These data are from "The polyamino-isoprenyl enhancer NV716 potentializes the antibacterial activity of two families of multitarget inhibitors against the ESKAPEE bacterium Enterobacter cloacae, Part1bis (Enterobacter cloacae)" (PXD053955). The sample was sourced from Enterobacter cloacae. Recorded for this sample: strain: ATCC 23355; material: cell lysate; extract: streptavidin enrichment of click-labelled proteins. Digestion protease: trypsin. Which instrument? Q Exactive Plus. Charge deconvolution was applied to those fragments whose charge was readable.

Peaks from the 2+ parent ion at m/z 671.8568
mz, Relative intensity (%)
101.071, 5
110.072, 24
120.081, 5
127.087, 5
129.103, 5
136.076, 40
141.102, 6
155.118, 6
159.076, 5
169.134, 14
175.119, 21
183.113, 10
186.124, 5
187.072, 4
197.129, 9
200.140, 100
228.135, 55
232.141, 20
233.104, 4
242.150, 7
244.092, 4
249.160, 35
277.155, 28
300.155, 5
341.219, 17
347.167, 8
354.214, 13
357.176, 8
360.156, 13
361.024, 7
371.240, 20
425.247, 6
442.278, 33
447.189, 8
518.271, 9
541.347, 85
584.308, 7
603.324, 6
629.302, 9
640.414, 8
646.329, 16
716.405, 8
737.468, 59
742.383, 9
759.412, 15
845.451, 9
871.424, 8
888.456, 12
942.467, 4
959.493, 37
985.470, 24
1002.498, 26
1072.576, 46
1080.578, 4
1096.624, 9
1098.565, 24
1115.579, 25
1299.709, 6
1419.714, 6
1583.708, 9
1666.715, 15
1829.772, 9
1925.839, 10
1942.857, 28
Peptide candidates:
#1 NILNELQK[Carbamyl]DGR (confidence 0.90)
Mods: carbamylation on K8; Intensity explained: 38%; Bonds covered: 9 of 10; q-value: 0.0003; Observed mass: 1341.699 Da
Assignments: a2 200.140, b2 228.135, y8 1002.498, y9 1115.579, y9-NH3 1098.565, y8-NH3 985.470, y1 175.119, y2 232.141, b3 341.219, y5 646.329, y6 759.412, y7 888.456, y6-NH3 742.383, y4 518.271, y5-NH3 629.302, y3 347.167, y7-NH3 871.424, int. LNE 357.176, b5 584.308, imm(Q) 101.071